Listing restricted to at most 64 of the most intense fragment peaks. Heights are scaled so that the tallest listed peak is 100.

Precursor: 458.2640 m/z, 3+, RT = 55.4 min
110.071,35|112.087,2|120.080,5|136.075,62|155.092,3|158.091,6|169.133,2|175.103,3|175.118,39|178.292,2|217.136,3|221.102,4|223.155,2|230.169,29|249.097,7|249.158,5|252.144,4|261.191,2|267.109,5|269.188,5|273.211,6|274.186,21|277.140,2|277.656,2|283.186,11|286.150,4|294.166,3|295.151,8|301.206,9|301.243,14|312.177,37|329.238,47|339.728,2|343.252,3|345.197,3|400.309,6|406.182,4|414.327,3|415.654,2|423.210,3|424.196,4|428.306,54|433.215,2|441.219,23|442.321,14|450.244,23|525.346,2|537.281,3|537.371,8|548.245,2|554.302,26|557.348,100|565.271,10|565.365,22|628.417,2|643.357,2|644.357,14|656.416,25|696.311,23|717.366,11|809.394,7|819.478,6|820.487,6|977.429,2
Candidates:
1) [TMT6plex]-VLDVYIEHR [99%]
PTMs: a TMT 6/10/11-plex tag on the N-terminus
Formula: C60[13C]4H102N15[15N]O17
Intensity explained: 64%
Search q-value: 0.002
Order not fixed by the main ion series: none
Peak annotations: 110.071 (immonium H), 112.087 (immonium R-NH3), 136.075 (immonium Y), 158.091 (y(1)-NH3), 175.118 (y(1)), 230.169 (intact tag), 249.097 (int EH-H2O), 267.109 (int EH), 277.656 (y(4)++), 294.166 (y(2)-H2O), 295.151 (y(2)-NH3), 301.243 (a(1)), 312.177 (y(2)), 329.238 (b(1)), 414.327 (a(2)), 423.210 (y(3)-H2O), 424.196 (y(3)-NH3), 441.219 (y(3)), 442.321 (b(2)), 537.281 (y(4)-NH3), 554.302 (y(4)), 557.348 (b(3)), 628.417 (a(4)), 656.416 (b(4)), 717.366 (y(5)), 819.478 (b(5))

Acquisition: Species listed for the study: Homo sapiens and Mus musculus. Sample conditions: method: TMT isobaric labelling, high pH reversed-phase fractionation, nanoLC-MS/MS DDA; fraction: fraction 11. The digestion used trypsin. Precursor fragmentation: HCD.